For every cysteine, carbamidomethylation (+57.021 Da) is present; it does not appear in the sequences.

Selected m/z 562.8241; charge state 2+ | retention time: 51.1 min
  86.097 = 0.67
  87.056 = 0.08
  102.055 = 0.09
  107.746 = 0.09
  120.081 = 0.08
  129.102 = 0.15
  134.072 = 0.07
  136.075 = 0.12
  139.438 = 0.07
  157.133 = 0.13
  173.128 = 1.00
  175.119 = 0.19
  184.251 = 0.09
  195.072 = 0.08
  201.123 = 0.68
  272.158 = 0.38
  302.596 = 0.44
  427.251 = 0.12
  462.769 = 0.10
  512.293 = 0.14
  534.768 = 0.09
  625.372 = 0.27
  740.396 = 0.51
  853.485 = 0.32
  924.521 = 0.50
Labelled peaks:
y1 175.119
y4 512.293
y5 625.372
y6 740.396
y7 853.485
y7²⁺ 427.251
y8 924.521
y8²⁺ 462.769
b2 201.123
b3 272.158
a2 173.128
immonium L/I 86.097
Possible peptides:
1. SLALDLSHLR (0.99)
Chemical formula: C49H85N15O15 | Backbone bonds with an ion: 6 of 9 | Protein match: Carrier domain-containing protein (ASPBRDRAFT_131188, A0A1L9UCM5) | Organism: Aspergillus brasiliensis | Measured neutral mass: 1123.634 Da | Order not shown by the fragments: S1-L2, S7-L9

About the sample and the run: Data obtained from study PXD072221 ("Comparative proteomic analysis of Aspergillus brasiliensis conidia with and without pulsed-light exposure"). The sample originates from Aspergillus brasiliensis CBS 101740. Sample details: strain: CBS 101740; material: conidia; treatment: untreated control; dose: 0 J/cm2. The digesting enzyme was trypsin. Acquisition was done on Q Exactive HF.